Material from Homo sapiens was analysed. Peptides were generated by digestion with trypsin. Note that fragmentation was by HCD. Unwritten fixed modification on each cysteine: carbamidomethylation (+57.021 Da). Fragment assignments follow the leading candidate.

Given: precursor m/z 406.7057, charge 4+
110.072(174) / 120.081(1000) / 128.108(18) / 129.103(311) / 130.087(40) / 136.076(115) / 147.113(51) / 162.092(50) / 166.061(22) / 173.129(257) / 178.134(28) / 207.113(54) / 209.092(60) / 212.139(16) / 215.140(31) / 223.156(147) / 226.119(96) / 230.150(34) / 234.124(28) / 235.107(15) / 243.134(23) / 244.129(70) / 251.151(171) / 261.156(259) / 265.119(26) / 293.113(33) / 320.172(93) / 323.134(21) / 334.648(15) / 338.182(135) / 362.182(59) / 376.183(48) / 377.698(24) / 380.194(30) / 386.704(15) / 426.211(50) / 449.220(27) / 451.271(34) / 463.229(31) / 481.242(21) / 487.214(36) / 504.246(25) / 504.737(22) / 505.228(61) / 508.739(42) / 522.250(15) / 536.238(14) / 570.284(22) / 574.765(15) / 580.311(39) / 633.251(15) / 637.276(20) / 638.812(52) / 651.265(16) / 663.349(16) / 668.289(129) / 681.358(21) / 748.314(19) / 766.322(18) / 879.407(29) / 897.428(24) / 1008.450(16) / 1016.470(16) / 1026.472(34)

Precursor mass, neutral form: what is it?
It comes to 1622.794 Da, via (m/z − 1.00728) × 4.

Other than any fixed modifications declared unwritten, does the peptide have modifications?
No, there is none to report.

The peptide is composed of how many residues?
13 residues long.

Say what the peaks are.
{"147.113": "y1", "261.156": "y2", "376.183": "y3", "505.228": "y4", "668.289": "y5", "334.648": "y5++", "897.428": "y7", "449.220": "y7++", "1026.472": "y8", "570.284": "y9++", "638.812": "y10++", "426.211": "y10+++", "235.107": "b2", "129.103": "y1-H2O", "130.087": "y1-NH3", "244.129": "y2-NH3", "487.214": "y4-H2O", "651.265": "y5-NH3", "504.737": "y8-H2O++", "234.124": "b4-H2O++", "207.113": "a2", "212.139": "int. TK-H2O", "215.140": "int. IE-CO", "223.156": "int. IH-CO", "230.150": "int. TK", "243.134": "int. IE", "251.151": "int. IH", "265.119": "int. YE-CO", "293.113": "int. YE", "320.172": "int. SIH-H2O", "338.182": "int. SIH", "362.182": "int. HIE-H2O", "380.194": "int. HIE", "481.242": "int. HIET", "536.238": "int. KYED", "110.072": "Imm-H", "120.081": "Imm-F", "136.076": "Imm-Y"}

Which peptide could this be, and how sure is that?
FSIHIETKYEDNK
Confidence in the match: high, 99%

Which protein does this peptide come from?
Cytoplasmic phosphatidylinositol transfer protein 1 (PITPNC1, Q9UKF7), residues 105 to 117.

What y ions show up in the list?
y1, y2, y3, y4, y5, y7, y8, y9 and y10.

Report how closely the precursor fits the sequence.
Theoretical m/z 406.7058; mass error -0.2 ppm.

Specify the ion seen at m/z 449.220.
The ion y7++ gives the peak at m/z 449.220; it corresponds to the last 7 residues (TKYEDNK), charge 2+.